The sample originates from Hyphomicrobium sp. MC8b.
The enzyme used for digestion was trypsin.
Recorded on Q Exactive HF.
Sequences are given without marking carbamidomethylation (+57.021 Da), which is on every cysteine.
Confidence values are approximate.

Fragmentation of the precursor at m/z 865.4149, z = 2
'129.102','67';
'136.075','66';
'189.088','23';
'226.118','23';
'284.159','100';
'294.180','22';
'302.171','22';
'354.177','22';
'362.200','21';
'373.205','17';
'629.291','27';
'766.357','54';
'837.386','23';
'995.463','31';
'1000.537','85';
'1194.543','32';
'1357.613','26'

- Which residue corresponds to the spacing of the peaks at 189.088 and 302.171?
  Difference 113.083, in line with leucine or isoleucine (L/I) (residue mass 113.084).

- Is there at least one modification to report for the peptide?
  No modifications to list.

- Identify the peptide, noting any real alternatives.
  #1 TSLAYAQSAAHYGDFK (prob. 99%)

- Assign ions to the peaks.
  b3-H2O = 284.159, y1-H2O = 129.102, Imm-Y = 136.075, y6 = 766.357, y11 = 1194.543, y9 = 995.463, y5 = 629.291, y12 = 1357.613, y7 = 837.386, b2 = 189.088, b3 = 302.171, y2 = 294.180, b4 = 373.205